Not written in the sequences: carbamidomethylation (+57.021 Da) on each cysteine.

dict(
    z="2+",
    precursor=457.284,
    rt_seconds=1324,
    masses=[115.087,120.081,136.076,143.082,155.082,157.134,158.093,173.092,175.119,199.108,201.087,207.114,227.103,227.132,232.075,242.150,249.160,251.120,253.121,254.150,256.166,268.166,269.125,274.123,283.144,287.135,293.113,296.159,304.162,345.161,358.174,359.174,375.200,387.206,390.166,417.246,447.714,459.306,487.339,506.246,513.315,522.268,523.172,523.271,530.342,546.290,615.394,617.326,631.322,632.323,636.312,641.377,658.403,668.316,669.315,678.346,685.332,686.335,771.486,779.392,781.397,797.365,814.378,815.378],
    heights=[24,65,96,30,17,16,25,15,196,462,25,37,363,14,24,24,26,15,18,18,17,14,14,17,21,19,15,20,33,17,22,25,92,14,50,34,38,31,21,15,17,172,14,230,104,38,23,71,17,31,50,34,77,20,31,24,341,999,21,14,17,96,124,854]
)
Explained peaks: a2 (115.09); b2 (143.08); y1-NH3 (158.09); y1 (175.12); b3 (256.17); y3 (459.31); y4-NH3 (513.32); y4 (530.34); y5-NH3 (641.38); y5 (658.40); y6 (771.49)
Best hit: AALQALK(carb)R, 40%
Measured neutral mass: 912.553 Da

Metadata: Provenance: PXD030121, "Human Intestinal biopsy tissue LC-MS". The origin of the sample is Homo sapiens. Sample conditions: material: colon biopsy tissue; clinical group: severe ulcerative colitis; treatment: none (no infliximab history). enzyme=trypsin. The spectra come from Orbitrap Exploris 480, and fragmentation was by HCD.